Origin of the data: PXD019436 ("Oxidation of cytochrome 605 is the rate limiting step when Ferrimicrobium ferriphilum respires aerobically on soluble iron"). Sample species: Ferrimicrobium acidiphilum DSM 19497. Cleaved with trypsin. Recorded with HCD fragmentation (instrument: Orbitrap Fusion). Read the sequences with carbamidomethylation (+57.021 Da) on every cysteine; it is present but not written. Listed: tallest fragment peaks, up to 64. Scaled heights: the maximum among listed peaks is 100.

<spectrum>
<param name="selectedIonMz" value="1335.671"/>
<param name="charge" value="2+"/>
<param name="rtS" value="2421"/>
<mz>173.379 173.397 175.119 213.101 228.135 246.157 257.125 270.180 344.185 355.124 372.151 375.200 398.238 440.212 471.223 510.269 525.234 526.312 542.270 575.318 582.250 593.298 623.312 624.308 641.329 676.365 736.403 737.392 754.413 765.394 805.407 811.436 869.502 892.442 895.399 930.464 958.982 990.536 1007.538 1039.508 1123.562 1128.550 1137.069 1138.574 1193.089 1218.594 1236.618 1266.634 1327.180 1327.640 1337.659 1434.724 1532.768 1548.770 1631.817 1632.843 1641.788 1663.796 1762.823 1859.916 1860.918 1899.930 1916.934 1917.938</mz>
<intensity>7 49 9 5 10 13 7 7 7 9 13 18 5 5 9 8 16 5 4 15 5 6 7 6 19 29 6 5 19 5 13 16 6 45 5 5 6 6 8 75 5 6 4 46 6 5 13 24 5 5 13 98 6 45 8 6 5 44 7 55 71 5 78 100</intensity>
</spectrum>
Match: GLVQQDLGPVDNPAQVFSETSLEAR (99%)
Molecular formula: C115H184N32O41 | Theoretical neutral mass: 2669.3297 Da | Share of listed intensity explained: 85% | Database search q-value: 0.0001 | Taxon: Ferrimicrobium acidiphilum | Order not fixed by the main ion series: G1-V3, Q5-D6, P9-V10, S21-L22
Identified fragments:
m/z 175.119: y1
m/z 246.157: y2
m/z 375.200: y3
m/z 575.318: y5
m/z 676.365: y6
m/z 805.407: y7
m/z 892.442: y8
m/z 1039.508: y9
m/z 1138.574: y10
m/z 1266.634: y11
m/z 1337.659: y12
m/z 1434.724: y13
m/z 1548.770: y14
m/z 1663.796: y15
m/z 1859.916: y17
m/z 930.464: y17(2+)
m/z 1916.934: y18
m/z 958.982: y18(2+)
m/z 1137.069: y21(2+)
m/z 270.180: b3
m/z 398.238: b4
m/z 641.329: b6
m/z 754.413: b7
m/z 811.436: b8
m/z 1007.538: b10
m/z 1236.618: b12
m/z 1532.768: b15
m/z 1631.817: b16
m/z 1899.930: y18-NH3
m/z 1128.550: y21-NH3(2+)
m/z 623.312: b6-H2O
m/z 624.308: b6-NH3
m/z 736.403: b7-H2O
m/z 737.392: b7-NH3
m/z 990.536: b10-NH3
m/z 1218.594: b12-H2O
m/z 1327.180: prec-NH3(2+)
m/z 228.135: int VQ
m/z 257.125: int QQ
m/z 372.151: int QQD
m/z 471.223: int VQQD
m/z 1860.918: y17+i
m/z 1917.938: y18+i